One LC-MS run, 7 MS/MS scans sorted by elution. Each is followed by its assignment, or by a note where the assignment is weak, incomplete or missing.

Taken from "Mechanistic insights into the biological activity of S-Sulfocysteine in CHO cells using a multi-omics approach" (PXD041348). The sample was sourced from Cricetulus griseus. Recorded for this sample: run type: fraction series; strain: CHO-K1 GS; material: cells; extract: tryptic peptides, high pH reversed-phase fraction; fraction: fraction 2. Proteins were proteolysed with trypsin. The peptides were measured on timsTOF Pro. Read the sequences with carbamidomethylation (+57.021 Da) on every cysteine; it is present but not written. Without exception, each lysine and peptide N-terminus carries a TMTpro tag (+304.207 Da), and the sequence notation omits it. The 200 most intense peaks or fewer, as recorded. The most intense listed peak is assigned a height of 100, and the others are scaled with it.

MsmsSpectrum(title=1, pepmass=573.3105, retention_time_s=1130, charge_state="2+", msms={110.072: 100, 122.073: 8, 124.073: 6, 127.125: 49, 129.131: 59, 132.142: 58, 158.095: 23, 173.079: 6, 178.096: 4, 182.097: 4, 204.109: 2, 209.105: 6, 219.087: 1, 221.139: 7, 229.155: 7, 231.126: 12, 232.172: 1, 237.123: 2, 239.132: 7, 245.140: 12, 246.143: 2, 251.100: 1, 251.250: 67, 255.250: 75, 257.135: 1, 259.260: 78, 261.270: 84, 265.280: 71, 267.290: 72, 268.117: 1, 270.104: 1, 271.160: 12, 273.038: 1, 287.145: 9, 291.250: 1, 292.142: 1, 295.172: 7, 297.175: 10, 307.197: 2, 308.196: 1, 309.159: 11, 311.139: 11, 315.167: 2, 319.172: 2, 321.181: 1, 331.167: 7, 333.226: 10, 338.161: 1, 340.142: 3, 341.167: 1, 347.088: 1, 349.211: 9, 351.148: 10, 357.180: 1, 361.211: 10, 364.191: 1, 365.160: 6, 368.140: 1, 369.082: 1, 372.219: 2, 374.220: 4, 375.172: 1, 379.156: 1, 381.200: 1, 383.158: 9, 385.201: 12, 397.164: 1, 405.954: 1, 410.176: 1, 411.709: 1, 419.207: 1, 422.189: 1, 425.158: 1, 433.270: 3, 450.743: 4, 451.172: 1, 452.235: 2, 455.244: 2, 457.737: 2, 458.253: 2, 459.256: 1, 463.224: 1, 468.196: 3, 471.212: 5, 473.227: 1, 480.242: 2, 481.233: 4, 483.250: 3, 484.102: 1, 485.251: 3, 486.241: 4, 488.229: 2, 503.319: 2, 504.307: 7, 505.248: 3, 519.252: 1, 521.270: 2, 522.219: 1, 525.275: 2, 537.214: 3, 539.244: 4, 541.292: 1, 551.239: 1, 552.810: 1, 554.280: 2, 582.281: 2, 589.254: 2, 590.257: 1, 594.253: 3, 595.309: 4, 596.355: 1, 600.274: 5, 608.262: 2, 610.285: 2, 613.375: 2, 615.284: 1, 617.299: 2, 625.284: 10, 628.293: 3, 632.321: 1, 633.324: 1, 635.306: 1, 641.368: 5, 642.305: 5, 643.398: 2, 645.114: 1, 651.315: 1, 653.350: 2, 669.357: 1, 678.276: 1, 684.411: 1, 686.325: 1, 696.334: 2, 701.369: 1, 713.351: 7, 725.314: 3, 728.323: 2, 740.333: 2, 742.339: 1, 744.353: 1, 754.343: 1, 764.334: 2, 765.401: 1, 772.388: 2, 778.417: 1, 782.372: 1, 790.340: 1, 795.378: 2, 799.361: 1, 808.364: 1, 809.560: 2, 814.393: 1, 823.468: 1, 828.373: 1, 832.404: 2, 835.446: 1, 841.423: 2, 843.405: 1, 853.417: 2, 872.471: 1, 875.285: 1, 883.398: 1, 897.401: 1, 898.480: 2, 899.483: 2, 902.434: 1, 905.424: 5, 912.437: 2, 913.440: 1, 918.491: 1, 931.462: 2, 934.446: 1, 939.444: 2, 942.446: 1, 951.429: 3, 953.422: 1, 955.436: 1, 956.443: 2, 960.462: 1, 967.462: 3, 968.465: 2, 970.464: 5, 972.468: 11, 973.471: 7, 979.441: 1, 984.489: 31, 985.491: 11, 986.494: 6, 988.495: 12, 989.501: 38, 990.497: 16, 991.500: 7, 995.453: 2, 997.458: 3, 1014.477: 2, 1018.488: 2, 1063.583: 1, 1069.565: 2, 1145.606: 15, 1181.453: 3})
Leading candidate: QAHMQAR
Conf.: 95%
Could also be: n/a
Identified fragments:
110.072 imm(H)
127.125 tag reporter
129.131 tag reporter
132.142 tag reporter
158.095 y1-NH3
357.180 y6 2+
374.220 y3
433.270 b1
450.743 b5 2+
488.229 y4-NH3
504.307 b2
505.248 y4
613.375 a3
625.284 y5-NH3
641.368 b3
642.305 y5
696.334 y6-NH3
713.351 y6
1145.606 precursor

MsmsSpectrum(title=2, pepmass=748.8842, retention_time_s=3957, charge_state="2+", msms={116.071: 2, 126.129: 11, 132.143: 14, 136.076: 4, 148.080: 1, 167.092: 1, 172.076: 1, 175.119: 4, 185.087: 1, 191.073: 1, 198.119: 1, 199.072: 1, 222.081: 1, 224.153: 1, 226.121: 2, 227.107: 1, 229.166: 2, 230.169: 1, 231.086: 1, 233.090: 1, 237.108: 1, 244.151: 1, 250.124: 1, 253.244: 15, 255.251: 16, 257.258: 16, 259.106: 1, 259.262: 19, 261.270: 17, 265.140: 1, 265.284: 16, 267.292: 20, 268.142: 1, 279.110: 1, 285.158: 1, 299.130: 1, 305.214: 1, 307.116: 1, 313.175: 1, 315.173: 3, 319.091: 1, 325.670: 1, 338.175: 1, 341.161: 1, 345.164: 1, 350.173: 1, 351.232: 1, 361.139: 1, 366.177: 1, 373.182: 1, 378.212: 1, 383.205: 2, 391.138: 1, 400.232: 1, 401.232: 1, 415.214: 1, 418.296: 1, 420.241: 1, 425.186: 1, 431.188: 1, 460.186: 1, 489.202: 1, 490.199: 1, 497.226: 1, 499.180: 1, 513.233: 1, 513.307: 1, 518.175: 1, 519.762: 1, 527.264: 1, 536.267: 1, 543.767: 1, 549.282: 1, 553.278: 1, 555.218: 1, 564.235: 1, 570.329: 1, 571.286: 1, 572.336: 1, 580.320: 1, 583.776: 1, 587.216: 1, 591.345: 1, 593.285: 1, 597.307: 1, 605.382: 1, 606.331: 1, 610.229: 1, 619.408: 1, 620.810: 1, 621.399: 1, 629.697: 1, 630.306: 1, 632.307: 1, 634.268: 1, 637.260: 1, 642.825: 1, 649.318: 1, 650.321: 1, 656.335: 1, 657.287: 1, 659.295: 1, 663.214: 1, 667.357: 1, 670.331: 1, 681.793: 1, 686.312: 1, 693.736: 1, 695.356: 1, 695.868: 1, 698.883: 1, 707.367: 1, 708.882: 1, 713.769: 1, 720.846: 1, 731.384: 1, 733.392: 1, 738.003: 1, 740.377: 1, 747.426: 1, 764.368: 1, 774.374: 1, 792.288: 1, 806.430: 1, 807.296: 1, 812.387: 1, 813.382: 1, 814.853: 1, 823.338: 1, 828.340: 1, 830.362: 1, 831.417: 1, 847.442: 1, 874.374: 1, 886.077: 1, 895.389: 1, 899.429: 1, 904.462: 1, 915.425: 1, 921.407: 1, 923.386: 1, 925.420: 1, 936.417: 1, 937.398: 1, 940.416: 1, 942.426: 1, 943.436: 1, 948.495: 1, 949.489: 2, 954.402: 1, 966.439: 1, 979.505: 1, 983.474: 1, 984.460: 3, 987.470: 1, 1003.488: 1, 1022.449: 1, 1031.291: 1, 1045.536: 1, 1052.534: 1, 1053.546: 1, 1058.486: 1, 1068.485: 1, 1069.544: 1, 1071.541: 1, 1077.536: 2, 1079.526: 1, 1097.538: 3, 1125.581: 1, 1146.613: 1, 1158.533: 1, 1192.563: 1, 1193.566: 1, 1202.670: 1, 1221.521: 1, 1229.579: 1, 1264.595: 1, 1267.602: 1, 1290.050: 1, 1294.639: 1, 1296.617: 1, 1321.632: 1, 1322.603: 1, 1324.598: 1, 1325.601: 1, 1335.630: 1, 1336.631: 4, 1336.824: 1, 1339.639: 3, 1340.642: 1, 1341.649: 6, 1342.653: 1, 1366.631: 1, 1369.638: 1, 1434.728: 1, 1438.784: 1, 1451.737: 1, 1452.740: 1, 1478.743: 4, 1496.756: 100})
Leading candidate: DETNYGIPQR
Conf.: 90%
Could also be: n/a
Identified fragments:
126.129 tag reporter
132.143 tag reporter
136.076 imm(Y)
175.119 y1
305.214 intact tag
383.205 y3-NH3
400.232 y3
401.232 y3 isotope
420.241 b1
513.307 y4
549.282 b2
570.329 y5
733.392 y6
740.377 precursor-NH3 2+
764.368 b4
847.442 y7
948.495 y8
966.439 b6-H2O
984.460 b6
1069.544 a7
1077.536 y9
1079.526 b7-H2O
1097.538 b7

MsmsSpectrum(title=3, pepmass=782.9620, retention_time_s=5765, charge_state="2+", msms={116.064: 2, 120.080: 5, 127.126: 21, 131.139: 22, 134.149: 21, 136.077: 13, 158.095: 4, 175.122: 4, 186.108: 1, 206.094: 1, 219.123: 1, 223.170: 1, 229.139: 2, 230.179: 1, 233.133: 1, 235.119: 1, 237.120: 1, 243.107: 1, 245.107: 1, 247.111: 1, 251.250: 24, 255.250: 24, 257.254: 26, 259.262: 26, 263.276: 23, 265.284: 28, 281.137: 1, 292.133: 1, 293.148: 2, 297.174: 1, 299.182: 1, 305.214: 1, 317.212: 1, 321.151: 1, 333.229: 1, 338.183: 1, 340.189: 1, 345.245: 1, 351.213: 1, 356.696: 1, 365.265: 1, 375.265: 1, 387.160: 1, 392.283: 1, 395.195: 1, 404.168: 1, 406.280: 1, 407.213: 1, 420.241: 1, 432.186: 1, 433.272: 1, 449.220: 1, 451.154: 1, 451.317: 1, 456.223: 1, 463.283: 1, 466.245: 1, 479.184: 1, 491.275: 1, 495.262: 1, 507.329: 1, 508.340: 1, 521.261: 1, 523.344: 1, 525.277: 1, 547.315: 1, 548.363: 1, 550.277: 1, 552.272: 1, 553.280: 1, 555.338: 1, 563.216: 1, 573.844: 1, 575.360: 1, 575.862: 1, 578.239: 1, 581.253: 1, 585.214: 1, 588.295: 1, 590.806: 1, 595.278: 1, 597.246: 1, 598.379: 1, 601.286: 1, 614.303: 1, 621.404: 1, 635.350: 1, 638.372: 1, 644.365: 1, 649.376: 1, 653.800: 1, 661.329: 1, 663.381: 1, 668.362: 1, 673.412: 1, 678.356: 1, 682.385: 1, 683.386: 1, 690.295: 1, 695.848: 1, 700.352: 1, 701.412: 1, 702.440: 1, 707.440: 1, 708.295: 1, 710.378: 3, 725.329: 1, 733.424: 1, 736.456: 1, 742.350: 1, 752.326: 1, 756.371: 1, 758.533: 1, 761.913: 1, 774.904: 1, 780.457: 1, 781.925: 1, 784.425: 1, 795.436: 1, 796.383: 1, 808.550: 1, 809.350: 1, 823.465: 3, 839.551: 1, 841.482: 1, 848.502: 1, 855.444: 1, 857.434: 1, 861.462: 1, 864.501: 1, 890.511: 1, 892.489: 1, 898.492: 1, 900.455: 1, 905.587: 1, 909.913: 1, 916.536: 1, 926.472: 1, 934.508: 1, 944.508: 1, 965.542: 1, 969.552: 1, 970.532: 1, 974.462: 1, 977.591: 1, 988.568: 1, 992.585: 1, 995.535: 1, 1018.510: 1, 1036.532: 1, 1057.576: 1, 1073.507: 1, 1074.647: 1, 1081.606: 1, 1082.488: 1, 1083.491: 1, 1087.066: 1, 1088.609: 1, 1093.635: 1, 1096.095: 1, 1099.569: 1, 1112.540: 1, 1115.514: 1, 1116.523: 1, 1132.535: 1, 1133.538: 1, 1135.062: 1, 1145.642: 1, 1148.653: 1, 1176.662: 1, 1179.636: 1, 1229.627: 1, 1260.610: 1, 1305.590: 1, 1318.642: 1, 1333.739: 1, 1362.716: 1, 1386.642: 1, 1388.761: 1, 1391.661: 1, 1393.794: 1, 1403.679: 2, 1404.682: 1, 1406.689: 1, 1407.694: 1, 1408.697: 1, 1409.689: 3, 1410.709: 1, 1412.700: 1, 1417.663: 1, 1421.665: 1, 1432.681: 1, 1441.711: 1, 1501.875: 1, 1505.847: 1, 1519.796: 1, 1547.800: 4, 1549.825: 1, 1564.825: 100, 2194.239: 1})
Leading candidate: DAPLQDIGK
Conf.: 60%
Could also be: n/a
Identified fragments:
127.126 tag reporter
131.139 tag reporter
134.149 tag reporter
305.214 intact tag
420.241 b1
451.317 y1
463.283 a2
491.275 b2
508.340 y2
701.412 b4
736.456 y4
864.501 y5
926.472 b6-H2O
944.508 b6
977.591 y6
1057.576 b7
1074.647 y7
Likely co-fragmented peptide: QNYLFEQYR, 2+, precursor 782.91. Ions: y2 338.183, b2 547.315, b3 710.378, y5 742.350, b4 823.465, b5 970.532, b6 1099.569, y8 1132.535

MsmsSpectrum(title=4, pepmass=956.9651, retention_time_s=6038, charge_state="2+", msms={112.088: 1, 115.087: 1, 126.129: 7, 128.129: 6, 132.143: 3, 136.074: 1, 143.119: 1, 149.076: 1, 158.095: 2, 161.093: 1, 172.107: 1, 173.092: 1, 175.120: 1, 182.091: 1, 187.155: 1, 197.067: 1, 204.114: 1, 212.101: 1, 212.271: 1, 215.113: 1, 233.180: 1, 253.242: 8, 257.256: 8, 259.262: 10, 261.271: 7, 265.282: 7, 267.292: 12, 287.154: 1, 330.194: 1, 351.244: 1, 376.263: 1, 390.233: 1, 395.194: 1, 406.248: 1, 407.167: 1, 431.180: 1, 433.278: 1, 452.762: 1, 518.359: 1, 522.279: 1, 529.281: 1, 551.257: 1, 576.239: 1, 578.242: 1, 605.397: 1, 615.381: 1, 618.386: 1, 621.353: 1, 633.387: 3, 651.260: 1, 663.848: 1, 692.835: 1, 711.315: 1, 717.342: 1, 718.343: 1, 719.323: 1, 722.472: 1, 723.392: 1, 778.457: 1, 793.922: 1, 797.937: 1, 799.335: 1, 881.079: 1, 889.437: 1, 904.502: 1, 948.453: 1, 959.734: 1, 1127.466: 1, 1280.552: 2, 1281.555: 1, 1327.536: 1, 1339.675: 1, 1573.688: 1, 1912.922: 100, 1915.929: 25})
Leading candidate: AGLSPGYMDMGAEPGR
Conf.: 60%
Could also be: n/a
Identified fragments:
112.088 imm(R-NH3)
126.129 tag reporter
128.129 tag reporter
132.143 tag reporter
136.074 imm(Y)
158.095 y1-NH3
175.120 y1
215.113 y2-NH3
433.278 b2
518.359 a3
529.281 y5
605.397 a4
615.381 b4-H2O
633.387 b4
717.342 y7
718.343 y7 isotope
948.453 precursor-NH3 2+
1280.552 y12
1281.555 y12 isotope
1912.922 precursor

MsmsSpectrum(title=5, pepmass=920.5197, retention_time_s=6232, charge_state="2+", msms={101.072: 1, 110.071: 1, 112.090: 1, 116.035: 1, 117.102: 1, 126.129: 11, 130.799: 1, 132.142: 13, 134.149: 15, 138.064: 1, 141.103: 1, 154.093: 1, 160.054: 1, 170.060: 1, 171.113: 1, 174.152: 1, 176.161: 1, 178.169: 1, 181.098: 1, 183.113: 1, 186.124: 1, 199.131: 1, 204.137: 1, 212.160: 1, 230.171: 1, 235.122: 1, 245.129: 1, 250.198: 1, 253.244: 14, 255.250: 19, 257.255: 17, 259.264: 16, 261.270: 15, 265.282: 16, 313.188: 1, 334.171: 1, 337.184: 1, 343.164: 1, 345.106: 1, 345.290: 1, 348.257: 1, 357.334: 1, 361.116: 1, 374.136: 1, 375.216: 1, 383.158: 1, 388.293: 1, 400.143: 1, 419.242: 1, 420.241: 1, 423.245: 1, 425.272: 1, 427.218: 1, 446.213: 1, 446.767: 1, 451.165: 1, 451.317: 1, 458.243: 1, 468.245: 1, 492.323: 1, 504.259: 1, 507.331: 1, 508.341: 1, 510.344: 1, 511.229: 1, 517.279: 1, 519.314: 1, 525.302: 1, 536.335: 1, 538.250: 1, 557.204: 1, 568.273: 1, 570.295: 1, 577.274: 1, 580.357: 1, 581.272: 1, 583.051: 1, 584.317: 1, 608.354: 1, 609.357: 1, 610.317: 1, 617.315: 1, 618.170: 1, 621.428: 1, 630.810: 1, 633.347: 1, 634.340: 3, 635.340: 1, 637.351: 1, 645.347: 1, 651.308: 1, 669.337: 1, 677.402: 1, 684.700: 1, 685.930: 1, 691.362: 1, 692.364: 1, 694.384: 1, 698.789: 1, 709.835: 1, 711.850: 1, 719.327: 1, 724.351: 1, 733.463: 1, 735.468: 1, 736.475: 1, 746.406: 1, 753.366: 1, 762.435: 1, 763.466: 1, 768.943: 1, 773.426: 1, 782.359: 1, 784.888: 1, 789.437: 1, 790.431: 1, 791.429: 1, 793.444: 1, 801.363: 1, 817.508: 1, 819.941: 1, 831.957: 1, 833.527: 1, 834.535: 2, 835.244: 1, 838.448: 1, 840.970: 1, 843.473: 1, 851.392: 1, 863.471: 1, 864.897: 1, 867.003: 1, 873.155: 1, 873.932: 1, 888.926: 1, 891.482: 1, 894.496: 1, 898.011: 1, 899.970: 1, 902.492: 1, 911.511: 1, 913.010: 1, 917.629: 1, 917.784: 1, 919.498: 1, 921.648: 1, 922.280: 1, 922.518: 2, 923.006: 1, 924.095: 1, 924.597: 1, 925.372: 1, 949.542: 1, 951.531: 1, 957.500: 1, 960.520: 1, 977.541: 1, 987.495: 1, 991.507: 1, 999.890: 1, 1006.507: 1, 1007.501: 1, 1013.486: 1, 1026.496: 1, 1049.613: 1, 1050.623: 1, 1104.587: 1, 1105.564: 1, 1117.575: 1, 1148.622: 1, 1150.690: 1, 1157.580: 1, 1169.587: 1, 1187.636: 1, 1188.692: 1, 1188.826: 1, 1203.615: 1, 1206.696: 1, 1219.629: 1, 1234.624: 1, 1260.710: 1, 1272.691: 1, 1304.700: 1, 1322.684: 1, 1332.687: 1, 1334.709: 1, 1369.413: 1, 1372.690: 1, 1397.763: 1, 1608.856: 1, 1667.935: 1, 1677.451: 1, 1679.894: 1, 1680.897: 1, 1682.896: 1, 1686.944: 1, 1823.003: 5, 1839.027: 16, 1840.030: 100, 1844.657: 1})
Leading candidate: DVDGVTDVNLGK
Conf.: 90%
Could also be: n/a
Identified fragments:
126.129 tag reporter
132.142 tag reporter
134.149 tag reporter
420.241 b1
451.317 y1
508.341 y2
519.314 b2
621.428 y3
634.340 b3
635.340 b3 isotope
691.362 b4
735.468 y4
736.475 y4 isotope
762.435 a5
790.431 b5
791.429 b5 isotope
817.508 y5-NH3
834.535 y5
891.482 b6
911.511 precursor-H2O 2+
1006.507 b7
1050.623 y7
1105.564 b8
1188.692 y9-H2O
1206.696 y9
1219.629 b9
1304.700 y10-NH3
1332.687 b10
1372.690 b11-NH3
1840.030 precursor

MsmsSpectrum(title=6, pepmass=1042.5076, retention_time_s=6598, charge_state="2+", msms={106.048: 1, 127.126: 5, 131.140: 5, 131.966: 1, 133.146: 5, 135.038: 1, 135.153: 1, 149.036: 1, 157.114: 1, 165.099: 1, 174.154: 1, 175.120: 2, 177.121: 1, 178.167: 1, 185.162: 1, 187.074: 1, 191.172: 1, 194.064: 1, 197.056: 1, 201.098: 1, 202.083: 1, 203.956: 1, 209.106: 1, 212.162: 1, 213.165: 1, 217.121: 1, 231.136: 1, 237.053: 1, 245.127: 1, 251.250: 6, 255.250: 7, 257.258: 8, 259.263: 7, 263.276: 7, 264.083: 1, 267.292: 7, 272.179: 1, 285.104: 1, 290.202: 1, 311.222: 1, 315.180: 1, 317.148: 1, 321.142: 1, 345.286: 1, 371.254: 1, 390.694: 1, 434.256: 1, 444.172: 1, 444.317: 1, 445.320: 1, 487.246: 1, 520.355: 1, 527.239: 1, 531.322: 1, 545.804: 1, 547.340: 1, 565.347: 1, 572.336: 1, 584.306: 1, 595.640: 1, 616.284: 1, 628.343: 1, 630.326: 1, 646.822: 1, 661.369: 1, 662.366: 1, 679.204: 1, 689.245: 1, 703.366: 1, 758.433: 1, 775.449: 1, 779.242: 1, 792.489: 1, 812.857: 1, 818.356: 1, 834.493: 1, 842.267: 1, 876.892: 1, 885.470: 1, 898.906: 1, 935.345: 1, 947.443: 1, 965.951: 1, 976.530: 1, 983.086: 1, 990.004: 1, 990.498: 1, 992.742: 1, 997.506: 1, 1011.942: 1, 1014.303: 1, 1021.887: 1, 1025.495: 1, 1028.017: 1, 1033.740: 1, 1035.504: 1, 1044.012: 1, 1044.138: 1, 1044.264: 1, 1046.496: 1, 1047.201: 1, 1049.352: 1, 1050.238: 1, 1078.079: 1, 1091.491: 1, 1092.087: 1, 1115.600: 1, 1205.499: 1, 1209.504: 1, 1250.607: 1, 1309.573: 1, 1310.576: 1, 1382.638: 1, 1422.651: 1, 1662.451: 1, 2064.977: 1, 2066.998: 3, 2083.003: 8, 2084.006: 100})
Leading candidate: ELDLSNNCMGDSGVLR
Conf.: 60%
Could also be: n/a
Identified fragments:
127.126 tag reporter
131.140 tag reporter
133.146 tag reporter
135.153 tag reporter
175.120 y1
434.256 b1
531.322 y5
547.340 b2
628.343 y6-H2O
662.366 b3
703.366 y7
775.449 b4
976.530 b6
1205.499 y11-NH3
1250.607 b8
1309.573 y12
1310.576 y12 isotope
1422.651 y13
2084.006 precursor

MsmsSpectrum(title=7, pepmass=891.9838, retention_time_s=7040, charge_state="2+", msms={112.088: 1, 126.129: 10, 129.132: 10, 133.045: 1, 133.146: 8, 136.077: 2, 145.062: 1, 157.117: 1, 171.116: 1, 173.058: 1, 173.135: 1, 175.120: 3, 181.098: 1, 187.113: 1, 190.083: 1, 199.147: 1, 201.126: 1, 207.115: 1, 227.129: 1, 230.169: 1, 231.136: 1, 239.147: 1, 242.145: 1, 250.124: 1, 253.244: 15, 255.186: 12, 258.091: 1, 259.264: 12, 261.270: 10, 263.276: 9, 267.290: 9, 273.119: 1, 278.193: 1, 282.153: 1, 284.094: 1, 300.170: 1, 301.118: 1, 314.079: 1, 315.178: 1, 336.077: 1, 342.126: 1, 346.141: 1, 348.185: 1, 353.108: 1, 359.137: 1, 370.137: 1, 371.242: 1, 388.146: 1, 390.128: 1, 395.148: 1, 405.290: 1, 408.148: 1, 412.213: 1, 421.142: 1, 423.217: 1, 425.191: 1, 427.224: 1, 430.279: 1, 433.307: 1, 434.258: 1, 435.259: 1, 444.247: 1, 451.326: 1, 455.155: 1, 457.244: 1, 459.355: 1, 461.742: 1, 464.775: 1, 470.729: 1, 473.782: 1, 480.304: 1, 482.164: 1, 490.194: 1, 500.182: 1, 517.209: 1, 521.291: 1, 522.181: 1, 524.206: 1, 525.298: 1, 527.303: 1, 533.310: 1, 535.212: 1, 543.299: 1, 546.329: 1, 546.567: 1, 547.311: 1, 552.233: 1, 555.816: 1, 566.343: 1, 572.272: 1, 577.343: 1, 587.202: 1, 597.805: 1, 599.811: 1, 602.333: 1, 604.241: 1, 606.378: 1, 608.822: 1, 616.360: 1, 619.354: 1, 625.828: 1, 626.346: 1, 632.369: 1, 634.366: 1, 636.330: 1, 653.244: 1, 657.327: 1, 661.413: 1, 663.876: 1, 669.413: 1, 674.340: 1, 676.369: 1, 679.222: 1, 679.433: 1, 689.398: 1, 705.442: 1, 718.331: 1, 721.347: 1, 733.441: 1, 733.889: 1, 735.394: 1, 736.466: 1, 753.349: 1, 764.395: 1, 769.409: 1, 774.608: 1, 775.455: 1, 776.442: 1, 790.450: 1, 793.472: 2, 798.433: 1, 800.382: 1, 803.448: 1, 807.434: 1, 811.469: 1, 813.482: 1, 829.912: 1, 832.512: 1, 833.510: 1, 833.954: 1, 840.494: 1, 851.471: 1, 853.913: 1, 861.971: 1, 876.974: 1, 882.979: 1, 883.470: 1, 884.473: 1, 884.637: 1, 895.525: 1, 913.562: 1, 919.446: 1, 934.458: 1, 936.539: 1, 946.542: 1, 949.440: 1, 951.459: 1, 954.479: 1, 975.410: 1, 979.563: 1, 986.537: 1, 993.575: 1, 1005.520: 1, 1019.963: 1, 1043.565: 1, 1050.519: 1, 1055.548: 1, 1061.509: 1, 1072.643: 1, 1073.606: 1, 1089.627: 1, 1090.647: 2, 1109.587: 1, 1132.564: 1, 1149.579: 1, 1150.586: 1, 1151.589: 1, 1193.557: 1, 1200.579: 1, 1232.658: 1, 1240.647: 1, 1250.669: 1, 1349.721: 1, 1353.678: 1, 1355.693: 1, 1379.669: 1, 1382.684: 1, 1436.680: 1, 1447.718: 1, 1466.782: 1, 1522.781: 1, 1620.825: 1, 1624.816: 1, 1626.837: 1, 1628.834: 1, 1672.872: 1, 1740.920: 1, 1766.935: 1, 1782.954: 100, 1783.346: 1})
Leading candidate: ESLVVNYEDLAAR
Conf.: 60%
Could also be: n/a
Identified fragments:
112.088 imm(R-NH3)
126.129 tag reporter
129.132 tag reporter
133.146 tag reporter
136.077 imm(Y)
175.120 y1
300.170 y3-NH3
430.279 y4
434.258 b1
435.259 b1 isotope
521.291 b2
527.303 y5-H2O
606.378 a3
616.360 b3-H2O
634.366 b3
657.327 y6-NH3
674.340 y6
705.442 a4
733.441 b4
832.512 b5
833.510 b5 isotope
882.979 precursor-H2O 2+
883.470 precursor-NH3 2+
946.542 b6
951.459 y8
1050.519 y9
1132.564 y10-NH3
1149.579 y10
1150.586 y10 isotope
1151.589 y10 2nd isotope
1349.721 y12
1353.678 b9
1466.782 b10
1782.954 precursor